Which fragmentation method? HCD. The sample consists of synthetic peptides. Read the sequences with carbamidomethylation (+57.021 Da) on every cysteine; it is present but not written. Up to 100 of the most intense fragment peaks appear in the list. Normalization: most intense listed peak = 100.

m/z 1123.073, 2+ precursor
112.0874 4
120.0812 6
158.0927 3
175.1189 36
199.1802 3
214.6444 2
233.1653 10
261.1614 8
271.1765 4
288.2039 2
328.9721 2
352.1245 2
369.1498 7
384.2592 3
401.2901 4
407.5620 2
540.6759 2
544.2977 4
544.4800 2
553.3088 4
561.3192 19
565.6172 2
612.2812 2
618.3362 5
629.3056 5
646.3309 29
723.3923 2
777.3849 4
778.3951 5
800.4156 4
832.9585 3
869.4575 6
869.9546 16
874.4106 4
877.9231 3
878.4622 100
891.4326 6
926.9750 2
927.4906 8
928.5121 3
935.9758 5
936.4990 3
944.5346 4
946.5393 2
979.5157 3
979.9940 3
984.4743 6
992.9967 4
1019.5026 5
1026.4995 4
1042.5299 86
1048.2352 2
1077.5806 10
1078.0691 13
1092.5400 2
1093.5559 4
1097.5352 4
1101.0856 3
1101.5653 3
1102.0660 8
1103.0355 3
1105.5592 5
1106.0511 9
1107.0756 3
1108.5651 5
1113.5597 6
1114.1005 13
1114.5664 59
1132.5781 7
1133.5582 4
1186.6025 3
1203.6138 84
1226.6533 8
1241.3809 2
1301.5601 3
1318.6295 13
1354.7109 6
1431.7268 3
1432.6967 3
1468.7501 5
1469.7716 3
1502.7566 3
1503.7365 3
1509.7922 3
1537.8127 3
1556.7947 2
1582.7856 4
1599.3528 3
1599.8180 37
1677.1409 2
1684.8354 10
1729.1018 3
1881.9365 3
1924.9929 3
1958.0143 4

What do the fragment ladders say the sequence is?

Taking the precursor at m/z 1123.073 with its charge of 2+, we get a neutral mass of 2244.131 Da.

y series, reading in from the C-terminus, initial value water plus a proton (19.018):
y1 175.1189: +156.1011 = R
y2 288.2039: +113.0850 = L/I
y3 401.2901: +113.0862 = L/I
y4 561.3192: +160.0291 = C(+57.02)
y6 777.3849: +216.0657 = a gap that fits D + T, or E + S (order open)
y7 891.4326: +114.0477 = N
y8 1019.5026: +128.0700 = Q
y9 1132.5781: +113.0755 = L/I
y10 1203.6138: +71.0357 = A
y11 1318.6295: +115.0157 = D
y12 1431.7268: +113.0973 = L/I
y13 1502.7566: +71.0298 = A
y14 1599.8180: +97.0614 = P
Beyond the last y ion, up to the whole peptide (MH+): 645.32 = a gap, not read here

From the N-terminus, the b series, with one proton (1.007) as its origin:
b2 261.1614: +260.1541 = a gap that fits F + L/I (order open)
b(n) 646.3309: +385.1695 = a gap, not read here
b(n) 927.4906: +281.1597 = a gap, not read here
b(n) 1042.5299: +115.0393 = D
b(n) 1113.5597: +71.0298 = A
b(n) 1226.6533: +113.0936 = L/I
b(n) 1354.7109: +128.0576 = Q
b(n) 1468.7501: +114.0392 = N
b(n) 1684.8354: +216.0853 = a gap that fits D + T, or E + S (order open)

Putting the steps together: (260.1541 Da)(385.1695 Da)PALDALQN(216.0853 Da)CLLR. This is not a full sequence. Any L could be I.

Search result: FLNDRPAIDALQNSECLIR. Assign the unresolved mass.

The gap of 260.1541 is FL, calculated 260.152.
The gap of 385.1695 is NDR, calculated 385.171.
The gap of 216.0853 is SE, calculated 216.075.
Whole peptide: calculated 2244.132 Da, measured 2244.131.

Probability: 99%
Identified fragments: 112.0874 R-NH3 immonium, 120.0812 F immonium, 158.0927 y1-NH3+, 175.1189 y1+, 233.1653 a2+, 261.1614 b2+, 271.1765 y2-NH3+, 288.2039 y2+, 384.2592 y3-NH3+, 401.2901 y3+, 544.2977 y4-NH3+, 561.3192 y4+, 618.3362 a5+, 629.3056 b5-NH3+, 646.3309 b5+, 777.3849 y6+, 778.3951 b14++, 800.4156 y14++, 869.4575 y15-H2O++, 869.9546 y15-NH3++, 874.4106 y7-NH3+, 878.4622 y15++, 891.4326 y7+, 926.9750 y16-H2O++, 927.4906 b8+, 935.9758 y16++, 984.4743 y17-NH3++, 992.9967 y17++, 1019.5026 y8+, 1042.5299 b9+, 1113.5597 b10+, 1114.5664 p-NH3++, 1132.5781 y9+, 1186.6025 y10-NH3+, 1203.6138 y10+, 1226.6533 b11+, 1318.6295 y11+, 1354.7109 b12+, 1431.7268 y12+, 1468.7501 b13+, 1502.7566 y13+, 1582.7856 y14-NH3+, 1599.8180 y14+, 1684.8354 b15+